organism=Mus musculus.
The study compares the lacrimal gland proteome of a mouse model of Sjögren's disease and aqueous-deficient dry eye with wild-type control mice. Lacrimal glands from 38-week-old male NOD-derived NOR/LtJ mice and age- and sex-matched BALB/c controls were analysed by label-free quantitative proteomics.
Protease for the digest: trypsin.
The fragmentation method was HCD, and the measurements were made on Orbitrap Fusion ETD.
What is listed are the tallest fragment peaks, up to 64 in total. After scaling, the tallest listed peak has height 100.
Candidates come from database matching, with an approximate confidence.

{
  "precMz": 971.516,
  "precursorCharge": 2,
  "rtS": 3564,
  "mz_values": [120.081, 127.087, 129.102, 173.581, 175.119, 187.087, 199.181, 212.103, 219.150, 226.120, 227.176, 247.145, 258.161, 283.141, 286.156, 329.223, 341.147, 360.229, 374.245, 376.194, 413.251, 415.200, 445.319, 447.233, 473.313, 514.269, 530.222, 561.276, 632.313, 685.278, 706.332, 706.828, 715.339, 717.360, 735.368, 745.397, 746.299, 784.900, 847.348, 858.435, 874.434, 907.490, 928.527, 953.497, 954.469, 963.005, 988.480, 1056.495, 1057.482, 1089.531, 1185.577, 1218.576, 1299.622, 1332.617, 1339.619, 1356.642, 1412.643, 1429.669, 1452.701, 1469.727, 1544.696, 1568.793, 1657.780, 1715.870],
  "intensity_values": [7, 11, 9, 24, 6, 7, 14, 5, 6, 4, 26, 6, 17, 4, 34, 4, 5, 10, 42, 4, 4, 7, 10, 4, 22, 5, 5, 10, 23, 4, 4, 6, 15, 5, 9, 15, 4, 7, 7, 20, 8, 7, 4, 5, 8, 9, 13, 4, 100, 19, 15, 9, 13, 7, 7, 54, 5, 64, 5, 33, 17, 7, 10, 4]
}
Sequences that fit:
- LIFVLGNKPLTSEEN(-17.03)ER, probability 0.70
Matched peaks:
* 175.119 = y1 +R
* 530.222 = y4 +EN(-17.03)E
* 746.299 = y6 +SE
* 847.348 = y7 +T
* 1057.482 = y9 +PL
* 1185.577 = y10 +K
* 1299.622 = y11 +N
* 1356.642 = y12 +G
* 1469.727 = y13 +L
* 735.368 = y13 2+
* 1568.793 = y14 +V
* 784.900 = y14 2+
* 1715.870 = y15 +F
* 858.435 = y15 2+
* 227.176 = b2 +LI
* 374.245 = b3 +F
* 473.313 = b4 +V
* 1339.619 = y12-NH3
* 1452.701 = y13-NH3
* 199.181 = a2
* 445.319 = a4
* 963.005 = prec-NH3 2+
* 219.150 = int(FV-CO)
* 247.145 = int(FV)
* 360.229 = int(IFV)
* 413.251 = int(LGNK)
* 120.081 = imm. F